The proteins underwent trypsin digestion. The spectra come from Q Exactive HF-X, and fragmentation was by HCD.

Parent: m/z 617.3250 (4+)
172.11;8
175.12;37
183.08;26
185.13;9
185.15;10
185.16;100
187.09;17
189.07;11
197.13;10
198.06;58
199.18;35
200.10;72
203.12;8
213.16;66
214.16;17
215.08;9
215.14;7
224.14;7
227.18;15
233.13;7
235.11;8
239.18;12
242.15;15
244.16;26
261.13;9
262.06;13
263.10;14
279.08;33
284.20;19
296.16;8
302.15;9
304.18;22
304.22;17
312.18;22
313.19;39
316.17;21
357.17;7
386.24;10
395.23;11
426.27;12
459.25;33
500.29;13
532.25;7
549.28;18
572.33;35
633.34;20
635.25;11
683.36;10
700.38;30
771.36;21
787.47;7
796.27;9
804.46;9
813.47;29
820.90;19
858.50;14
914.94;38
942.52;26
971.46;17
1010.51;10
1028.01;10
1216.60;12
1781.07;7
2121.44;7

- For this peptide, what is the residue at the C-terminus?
  R = arginine.

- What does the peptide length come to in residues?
  Number of residues: 21.

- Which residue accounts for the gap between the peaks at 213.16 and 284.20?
  gap=71.04; residue=alanine (A); residue mass=71.04

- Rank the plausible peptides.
  VLAQLLGMVC[+58.0055]DVRPQVHPNYR
Conf.: confident, 99%
Also possible: none

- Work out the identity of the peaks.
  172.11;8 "?"
175.12;37 "y(1)"
183.08;26 "?"
185.13;9 "?"
185.15;10 "?"
185.16;100 "a(2)"
187.09;17 "?"
189.07;11 "?"
197.13;10 "?"
198.06;58 "?"
199.18;35 "?"
200.10;72 "?"
203.12;8 "?"
213.16;66 "b(2)"
214.16;17 "?"
215.08;9 "?"
215.14;7 "?"
224.14;7 "?"
227.18;15 "?"
233.13;7 "?"
235.11;8 "?"
239.18;12 "?"
242.15;15 "?"
244.16;26 "?"
261.13;9 "?"
262.06;13 "?"
263.10;14 "?"
279.08;33 "?"
284.20;19 "b(3)"
296.16;8 "?"
302.15;9 "?"
304.18;22 "?"
304.22;17 "?"
312.18;22 "?"
313.19;39 "internal LAQ"
316.17;21 "?"
357.17;7 "?"
386.24;10 "?"
395.23;11 "b(4)-17"
426.27;12 "internal LAQL"
459.25;33 "?"
500.29;13 "?"
532.25;7 "y(4)-17"
549.28;18 "y(4)"
572.33;35 "?"
633.34;20 "y(10)^2+"
635.25;11 "?"
683.36;10 "?"
700.38;30 "?"
771.36;21 "y(12)^2+"
787.47;7 "?"
796.27;9 "?"
804.46;9 "?"
813.47;29 "?"
820.90;19 "y(13)^2+"
858.50;14 "?"
914.94;38 "y(15)^2+"
942.52;26 "?"
971.46;17 "y(16)^2+"
1010.51;10 "y(8)"
1028.01;10 "y(17)^2+"
1216.60;12 "?"
1781.07;7 "?"
2121.44;7 "?"
Further peaks fit a co-eluting peptide: M[+15.9949]MLDQC[+58.0055]LELQLFHR, 3+, precursor 617.62. Ions: 279.08 -> b(2) | 312.18 -> y(2) | 459.25 -> y(3) | 572.33 -> y(4) | 635.25 -> b(5) | 700.38 -> y(5) | 796.27 -> b(6) | 813.47 -> y(6) | 1216.60 -> y(9)